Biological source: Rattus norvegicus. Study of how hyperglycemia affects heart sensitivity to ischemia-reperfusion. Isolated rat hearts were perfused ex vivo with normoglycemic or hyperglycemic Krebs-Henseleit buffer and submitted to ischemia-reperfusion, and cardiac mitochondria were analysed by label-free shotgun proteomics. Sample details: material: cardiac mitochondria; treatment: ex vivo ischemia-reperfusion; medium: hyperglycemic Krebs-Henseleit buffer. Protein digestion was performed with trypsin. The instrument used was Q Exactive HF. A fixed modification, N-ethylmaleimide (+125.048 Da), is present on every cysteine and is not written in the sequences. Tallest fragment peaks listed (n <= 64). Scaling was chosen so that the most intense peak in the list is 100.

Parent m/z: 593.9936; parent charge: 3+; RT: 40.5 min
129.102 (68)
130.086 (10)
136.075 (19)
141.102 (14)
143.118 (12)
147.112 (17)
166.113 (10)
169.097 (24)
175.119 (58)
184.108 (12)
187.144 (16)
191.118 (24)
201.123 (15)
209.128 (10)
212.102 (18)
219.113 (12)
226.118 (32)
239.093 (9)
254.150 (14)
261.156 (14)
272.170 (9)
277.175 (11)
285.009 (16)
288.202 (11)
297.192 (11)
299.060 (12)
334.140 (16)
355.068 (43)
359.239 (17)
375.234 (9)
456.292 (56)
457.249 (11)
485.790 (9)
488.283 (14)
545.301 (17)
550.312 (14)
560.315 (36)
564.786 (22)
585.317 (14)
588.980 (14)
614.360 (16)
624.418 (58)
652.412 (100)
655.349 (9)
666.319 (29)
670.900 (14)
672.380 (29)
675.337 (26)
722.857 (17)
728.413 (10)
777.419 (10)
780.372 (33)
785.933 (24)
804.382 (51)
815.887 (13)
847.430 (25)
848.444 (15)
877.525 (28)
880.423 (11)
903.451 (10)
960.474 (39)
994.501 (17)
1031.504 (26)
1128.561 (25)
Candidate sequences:
1. RVTVPVPAGVEDGQTVR (0.99)
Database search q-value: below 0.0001
Fragment annotation: 652.412: b6 | 624.418: a6 | 175.119: y1 | 456.292: b4 | 804.382: y7 | 960.474: y9 | 560.315: y5 | 226.118: internal PAG | 877.525: b9 | 675.337: y6 | 1031.504: y10 | 1128.561: y11 | 564.786: y11²⁺ | 277.175: b5²⁺ | 903.451: y8 | 375.234: y3